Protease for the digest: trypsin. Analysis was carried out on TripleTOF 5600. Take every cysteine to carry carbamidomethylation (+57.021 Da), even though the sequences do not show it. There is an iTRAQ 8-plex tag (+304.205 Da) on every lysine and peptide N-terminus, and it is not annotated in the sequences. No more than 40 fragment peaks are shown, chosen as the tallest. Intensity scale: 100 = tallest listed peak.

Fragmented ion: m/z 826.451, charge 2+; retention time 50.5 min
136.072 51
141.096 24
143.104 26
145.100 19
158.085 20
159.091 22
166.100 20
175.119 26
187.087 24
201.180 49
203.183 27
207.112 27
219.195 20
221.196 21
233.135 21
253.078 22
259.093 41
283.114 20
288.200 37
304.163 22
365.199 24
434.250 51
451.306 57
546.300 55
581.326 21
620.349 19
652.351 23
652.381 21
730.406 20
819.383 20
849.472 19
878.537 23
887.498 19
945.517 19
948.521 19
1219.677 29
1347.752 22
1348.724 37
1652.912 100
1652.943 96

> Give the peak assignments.
175.119	y1 +R
288.200	y2 +L
887.498	y7
434.250	b1 +E
581.326	b2 +F
652.351	b3 +A
878.537	b5 +LL

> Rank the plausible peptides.
EFALLLDEELR
Probability: 0.99
Runners-up: none

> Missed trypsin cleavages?
Count: 0.

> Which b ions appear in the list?
b1, b2, b3 and b5.

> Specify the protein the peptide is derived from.
XS domain-containing protein (Ahy_A02g009291, A0A445EGM7), residues 290 to 300; number of other genes with the same peptide: 1.

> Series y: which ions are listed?
y1, y2 and y7.